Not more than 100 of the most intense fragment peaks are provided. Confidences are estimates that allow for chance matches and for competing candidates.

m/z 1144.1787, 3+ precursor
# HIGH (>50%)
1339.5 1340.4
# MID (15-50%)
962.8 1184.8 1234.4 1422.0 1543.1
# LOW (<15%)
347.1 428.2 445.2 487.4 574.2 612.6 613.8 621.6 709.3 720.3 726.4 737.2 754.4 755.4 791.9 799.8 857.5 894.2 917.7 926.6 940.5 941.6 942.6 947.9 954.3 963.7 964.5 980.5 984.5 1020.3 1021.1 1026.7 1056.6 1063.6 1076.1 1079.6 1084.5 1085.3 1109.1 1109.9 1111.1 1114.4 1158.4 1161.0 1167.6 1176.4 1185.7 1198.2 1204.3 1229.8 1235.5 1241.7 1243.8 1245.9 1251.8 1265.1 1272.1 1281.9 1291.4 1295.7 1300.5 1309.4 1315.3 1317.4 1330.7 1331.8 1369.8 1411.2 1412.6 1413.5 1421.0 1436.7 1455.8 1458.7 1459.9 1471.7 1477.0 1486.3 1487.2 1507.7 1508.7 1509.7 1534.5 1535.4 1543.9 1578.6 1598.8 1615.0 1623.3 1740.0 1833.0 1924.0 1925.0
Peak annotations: 347.1 is b2 | 754.4 is b5 | 940.5 is y8 | 941.6 is y8 M+1 | 962.8 is y16++ | 1020.3 is y17++ | 1063.6 is b8 | 1184.8 is y20++ | 1234.4 is y21++ | 1241.7 is y10 | 1339.5 is y23++ | 1421.0 is y24++ | 1507.7 is b12 | 1508.7 is b12 M+1 | 1543.1 is y26++ | 1598.8 is y13 | 1833.0 is b15 | 1924.0 is y16 | 1925.0 is y16 M+1
Interpretation: WC[+57.0215]DEYPIVSIEDPLDQNDWDGYVNMTKK
Confidence: high, 99%
Other possibilities: nothing close
Molecular formula: C152H220N36O51S2
Bonds covered: 10 of 27
Protein match: phosphopyruvate hydratase (eno29, Q9LEK6)
Protein positions: 336-363
Observed mass: 3429.514 Da
Residues the ladder does not order: W1-C2, D3-E4, P6-I7, S9-E11, P13-D15, Q16-D18, W19-D20, G21-K28

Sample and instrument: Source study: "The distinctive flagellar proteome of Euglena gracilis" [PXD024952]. The sample originates from Euglena gracilis. Sample conditions: strain: Z1; medium: Hutner's medium; material: flagellar fraction. Digestion was done with trypsin. Spectra were acquired by CID fragmentation; the instrument was LTQ Orbitrap Velos. The fragment scans are low resolution (about ±0.5 m/z).